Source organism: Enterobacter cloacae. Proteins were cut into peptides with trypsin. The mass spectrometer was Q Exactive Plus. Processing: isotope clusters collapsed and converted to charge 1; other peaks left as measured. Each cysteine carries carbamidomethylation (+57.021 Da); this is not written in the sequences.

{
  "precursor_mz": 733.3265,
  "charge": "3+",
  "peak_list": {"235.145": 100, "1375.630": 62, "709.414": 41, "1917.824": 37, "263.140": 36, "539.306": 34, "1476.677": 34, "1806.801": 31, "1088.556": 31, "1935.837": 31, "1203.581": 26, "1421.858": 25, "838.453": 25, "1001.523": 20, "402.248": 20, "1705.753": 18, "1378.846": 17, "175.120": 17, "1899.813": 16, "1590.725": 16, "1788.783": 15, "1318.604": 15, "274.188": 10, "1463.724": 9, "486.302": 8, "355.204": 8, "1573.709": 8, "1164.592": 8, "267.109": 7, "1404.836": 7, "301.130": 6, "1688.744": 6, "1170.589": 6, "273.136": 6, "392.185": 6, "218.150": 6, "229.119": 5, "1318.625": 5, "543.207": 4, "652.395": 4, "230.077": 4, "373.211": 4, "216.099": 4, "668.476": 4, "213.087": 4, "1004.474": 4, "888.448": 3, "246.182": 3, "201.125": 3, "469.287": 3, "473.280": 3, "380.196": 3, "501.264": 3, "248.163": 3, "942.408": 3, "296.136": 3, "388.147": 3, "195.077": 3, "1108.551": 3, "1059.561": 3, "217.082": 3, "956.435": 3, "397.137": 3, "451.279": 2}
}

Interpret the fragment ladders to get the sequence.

The precursor at m/z 733.3265 with charge 3+ has a neutral mass of 2196.958 Da.

y series, read from the C-terminus, starting from water plus a proton (19.018):
y1 175.120: +156.102 = R
y2 274.188: +99.068 = V
y3 402.248: +128.060 = Q
y4 539.306: +137.058 = H
y5 652.395: +113.089 = L/I
y6 709.414: +57.019 = G
y7 838.453: +129.039 = E
y8 1001.523: +163.070 = Y
y9 1088.556: +87.033 = S
y10 1203.581: +115.025 = D
y11 1318.604: +115.023 = D
y12 1375.630: +57.026 = G
y13 1476.677: +101.047 = T
y14 1590.725: +114.048 = N
y15 1705.753: +115.028 = D
y16 1806.801: +101.048 = T
y17 1935.837: +129.036 = E
Last y ion to MH+: 262.13 = possibly V + Y (order not shown)

b ladder, starting at 1.007 for a proton, read from the N-terminus:
b2 263.140: +262.133 = possibly V + Y (order not shown)
b3 392.185: +129.045 = E

Reading, N- to C-terminus: (262.133 Da)ETDNTGDDSYEGLHQVR (unresolved stretches are given as masses). Leu and Ile weigh the same, so both are written L.

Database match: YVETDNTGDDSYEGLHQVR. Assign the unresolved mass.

262.133 = YV (calculated 262.132)
Peptide mass: 2196.956 Da (calculated).

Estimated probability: 0.99
Fragment ions:
| m/z | ion |
|---|---|
| 175.120 | y1 |
| 274.188 | y2 |
| 402.248 | y3 |
| 539.306 | y4 |
| 652.395 | y5 |
| 709.414 | y6 |
| 838.453 | y7 |
| 1001.523 | y8 |
| 501.264 | y8^2 |
| 1088.556 | y9 |
| 1203.581 | y10 |
| 1318.604 | y11 |
| 1375.630 | y12 |
| 1476.677 | y13 |
| 1590.725 | y14 |
| 1705.753 | y15 |
| 1806.801 | y16 |
| 1935.837 | y17 |
| 263.140 | b2 |
| 392.185 | b3 |
| 1573.709 | y14-NH3 |
| 1788.783 | y16-H2O |
| 1917.824 | y17-H2O |
| 235.145 | a2 |
| 201.125 | int VE-CO |
| 216.099 | int NT |
| 217.082 | int TD |
| 229.119 | int VE |
| 230.077 | int DN |
| 388.147 | int DNTG |